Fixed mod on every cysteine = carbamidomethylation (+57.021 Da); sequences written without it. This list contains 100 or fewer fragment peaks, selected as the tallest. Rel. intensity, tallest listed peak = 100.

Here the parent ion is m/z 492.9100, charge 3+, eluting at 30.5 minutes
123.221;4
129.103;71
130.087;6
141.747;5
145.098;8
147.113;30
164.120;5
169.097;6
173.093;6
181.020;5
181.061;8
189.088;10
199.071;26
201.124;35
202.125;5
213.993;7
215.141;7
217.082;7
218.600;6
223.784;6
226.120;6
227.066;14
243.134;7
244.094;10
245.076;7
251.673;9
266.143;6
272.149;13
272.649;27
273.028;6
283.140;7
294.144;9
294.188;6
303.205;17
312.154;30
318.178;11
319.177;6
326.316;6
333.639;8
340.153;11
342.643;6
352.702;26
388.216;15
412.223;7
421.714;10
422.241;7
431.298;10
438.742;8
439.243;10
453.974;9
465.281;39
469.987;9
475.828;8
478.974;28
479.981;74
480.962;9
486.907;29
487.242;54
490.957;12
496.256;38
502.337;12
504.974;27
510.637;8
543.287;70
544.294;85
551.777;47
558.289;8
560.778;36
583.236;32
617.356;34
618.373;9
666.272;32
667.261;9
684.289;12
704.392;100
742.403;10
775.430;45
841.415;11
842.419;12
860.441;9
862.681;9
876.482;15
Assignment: QDIEDTASDAKRK [90%]
PTMs: none
Elemental formula: C59H101N19O25
Intensity explained: 40%
Cleavages seen: 11 of 12
Organism: Homo sapiens
Observed mass: 1475.708 Da
Stretches of unproven order: Q1-D2
Fragment annotation:
130.087 → y1-NH3
147.113 → y1
227.066 → b2-NH3
244.094 → b2
251.673 → y4^2+
303.205 → y2
340.153 → b3-NH3
352.702 → y6^2+
388.216 → y7^2+
431.298 → y3
438.742 → y8^2+
486.907 → precursor-H2O^3+
487.242 → precursor-NH3^3+
496.256 → y9^2+
502.337 → y4
551.777 → y10-H2O^2+
560.778 → y10^2+
583.236 → b5-H2O
617.356 → y5
684.289 → b6-H2O
704.392 → y6
775.430 → y7
876.482 → y8

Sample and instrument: Sample origin: Homo sapiens. The peptides come from proteins digested with trypsin. Fragmented using HCD.